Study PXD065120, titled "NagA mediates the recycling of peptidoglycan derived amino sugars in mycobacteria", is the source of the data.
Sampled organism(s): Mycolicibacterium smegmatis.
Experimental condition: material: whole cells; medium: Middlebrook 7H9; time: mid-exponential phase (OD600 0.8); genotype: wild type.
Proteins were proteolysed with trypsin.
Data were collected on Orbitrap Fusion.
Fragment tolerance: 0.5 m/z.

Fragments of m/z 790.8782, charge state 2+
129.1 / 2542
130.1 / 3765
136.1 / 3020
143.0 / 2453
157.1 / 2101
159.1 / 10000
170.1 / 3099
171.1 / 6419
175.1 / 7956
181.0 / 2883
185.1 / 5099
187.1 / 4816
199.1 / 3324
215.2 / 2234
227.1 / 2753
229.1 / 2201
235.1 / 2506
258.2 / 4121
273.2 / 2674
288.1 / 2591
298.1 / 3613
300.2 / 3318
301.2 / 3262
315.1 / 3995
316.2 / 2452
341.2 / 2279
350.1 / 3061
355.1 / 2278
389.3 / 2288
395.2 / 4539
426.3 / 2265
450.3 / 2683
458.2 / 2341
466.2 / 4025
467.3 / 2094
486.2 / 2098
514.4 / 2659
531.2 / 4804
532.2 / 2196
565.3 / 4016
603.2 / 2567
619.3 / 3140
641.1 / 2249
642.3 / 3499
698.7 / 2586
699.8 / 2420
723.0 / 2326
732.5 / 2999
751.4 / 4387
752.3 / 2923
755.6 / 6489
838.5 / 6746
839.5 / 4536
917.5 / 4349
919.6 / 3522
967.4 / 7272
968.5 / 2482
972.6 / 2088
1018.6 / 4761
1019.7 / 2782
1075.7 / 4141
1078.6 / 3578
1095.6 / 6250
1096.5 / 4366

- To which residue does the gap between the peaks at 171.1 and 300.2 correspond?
  Gap: 129.1 | Match: glutamate (E) | Residue mass: 129.0

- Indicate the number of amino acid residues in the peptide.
  Peptide length = 13 residues.

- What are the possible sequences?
  1. LGEWQESWVAGYR (confident)

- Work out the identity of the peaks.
  Y immonium 136.1; a2 143.0; y1-H2O 157.1; W immonium 159.1; b2 171.1; y1 175.1; b3 300.2; y3 395.2; a4 458.2; y4 466.2; b4 486.2; y5 565.3; y6 751.4; y7 838.5; y7 isotope 839.5; y8 967.4; y8 isotope 968.5; y9 1095.6; y9 isotope 1096.5

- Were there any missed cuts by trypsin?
  Missed sites: 0.